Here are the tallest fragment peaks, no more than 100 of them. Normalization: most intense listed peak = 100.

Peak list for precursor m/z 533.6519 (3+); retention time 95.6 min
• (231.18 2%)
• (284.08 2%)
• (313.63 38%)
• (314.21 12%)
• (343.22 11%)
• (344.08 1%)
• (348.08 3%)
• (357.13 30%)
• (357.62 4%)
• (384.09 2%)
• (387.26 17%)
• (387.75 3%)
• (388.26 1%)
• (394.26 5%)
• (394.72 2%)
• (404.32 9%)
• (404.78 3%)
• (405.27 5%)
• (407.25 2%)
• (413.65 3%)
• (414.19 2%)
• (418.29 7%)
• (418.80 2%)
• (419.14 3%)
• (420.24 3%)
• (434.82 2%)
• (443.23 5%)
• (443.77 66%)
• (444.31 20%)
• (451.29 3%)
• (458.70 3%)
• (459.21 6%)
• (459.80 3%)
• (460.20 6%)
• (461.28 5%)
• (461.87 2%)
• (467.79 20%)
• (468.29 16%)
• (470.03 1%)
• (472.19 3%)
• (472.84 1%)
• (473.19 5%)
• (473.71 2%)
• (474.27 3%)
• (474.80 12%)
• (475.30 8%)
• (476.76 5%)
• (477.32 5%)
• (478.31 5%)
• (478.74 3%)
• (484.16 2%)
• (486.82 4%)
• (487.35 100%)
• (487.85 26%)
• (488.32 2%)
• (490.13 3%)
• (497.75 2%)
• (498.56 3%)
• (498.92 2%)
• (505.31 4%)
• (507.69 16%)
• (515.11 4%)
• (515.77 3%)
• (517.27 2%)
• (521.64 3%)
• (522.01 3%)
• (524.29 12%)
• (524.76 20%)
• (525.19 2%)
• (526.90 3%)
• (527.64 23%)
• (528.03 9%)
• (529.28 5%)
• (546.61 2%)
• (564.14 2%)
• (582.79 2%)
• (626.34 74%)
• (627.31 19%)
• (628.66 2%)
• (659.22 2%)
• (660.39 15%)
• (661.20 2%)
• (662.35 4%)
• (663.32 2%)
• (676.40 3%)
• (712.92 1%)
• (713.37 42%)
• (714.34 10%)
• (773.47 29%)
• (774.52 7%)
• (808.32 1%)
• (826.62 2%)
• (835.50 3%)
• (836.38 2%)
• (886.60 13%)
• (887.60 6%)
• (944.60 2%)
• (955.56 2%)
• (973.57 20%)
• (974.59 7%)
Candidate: (+304.21)-LLELLSPGEPAR (confidence 0.99)
Modifications: a TMTpro tag on the N-terminus | Molecular formula: C66[13C]7H124N16[15N]2O21 | Bond coverage: 7 of 11 | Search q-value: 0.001 | Protein match: Abhydrolase, alpha/beta hydrolase fold (KY5_0113c, A0A291Q0E8) | Protein positions: 115-126 | Organism: Streptomyces formicae | Neutral mass: 1597.934 Da
Fragment assignments: b6^2 (487.35) | y6 (626.34) | b5^2 (443.77) | y7 (713.37) | y6^2 (313.63) | y7^2 (357.13) | b4 (773.47) | parent-H2O^3 (527.64) | b6 (973.57) | y6 13C (627.31) | b4^2 (387.26) | b3 (660.39) | b5 (886.60) | y3 (343.22) | y7 13C (714.34) | b4 13C (774.52) | b1 (418.29) | b6 13C (974.59) | b5 13C (887.60) | y4 (472.19) | b3 13C (661.20)

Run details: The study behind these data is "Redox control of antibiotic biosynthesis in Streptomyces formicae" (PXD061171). Sample origin: Streptomyces formicae. Sample details: material: whole-cell biomass; medium: SFM agar; time: 5 days growth. The proteins had been digested by trypsin. For these measurements the instrument was Orbitrap Eclipse and fragmentation was done by CID. Low-resolution MS/MS; allow 0.5 m/z on fragment masses.